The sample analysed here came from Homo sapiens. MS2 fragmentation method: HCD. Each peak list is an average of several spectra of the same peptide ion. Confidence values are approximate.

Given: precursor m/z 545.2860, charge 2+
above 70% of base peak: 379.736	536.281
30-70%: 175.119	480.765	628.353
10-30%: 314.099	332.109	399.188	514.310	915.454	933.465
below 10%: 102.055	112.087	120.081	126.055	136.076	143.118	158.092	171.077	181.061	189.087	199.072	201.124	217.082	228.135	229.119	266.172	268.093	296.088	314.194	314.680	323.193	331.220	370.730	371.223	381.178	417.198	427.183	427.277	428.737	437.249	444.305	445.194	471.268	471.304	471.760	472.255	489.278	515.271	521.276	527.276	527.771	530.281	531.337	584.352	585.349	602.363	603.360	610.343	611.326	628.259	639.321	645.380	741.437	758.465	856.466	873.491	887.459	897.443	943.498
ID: ESDINSIRR (low, 50%) / ESDINSLRR (low, 50%)
I/L variants: identical fragment masses.
Identified fragments for the first candidate: 175.119 (y1), 331.220 (y2), 444.305 (y3), 531.337 (y4), 266.172 (y4++), 645.380 (y5), 323.193 (y5++), 758.465 (y6), 379.736 (y6++), 873.491 (y7), 437.249 (y7++), 480.765 (y8++), 217.082 (b2), 332.109 (b3), 445.194 (b4), 915.454 (b8), 158.092 (y1-NH3), 314.194 (y2-NH3), 427.277 (y3-NH3), 514.310 (y4-NH3), 628.353 (y5-NH3), 314.680 (y5-NH3++), 741.437 (y6-NH3), 370.730 (y6-H2O++), 371.223 (y6-NH3++), 856.466 (y7-NH3), 428.737 (y7-NH3++), 943.498 (y8-NH3), 471.760 (y8-H2O++), 472.255 (y8-NH3++), 199.072 (b2-H2O), 314.099 (b3-H2O), 427.183 (b4-H2O), 628.259 (b6-H2O), 897.443 (b8-H2O), 102.055 (a1), 189.087 (a2), 417.198 (a4), 887.459 (a8), 536.281 (prec-H2O++), 201.124 (int. SI), 228.135 (int. IN), 229.119 (int. DI), 471.268 (int. NSIR), 112.087 (R-NH3 immonium)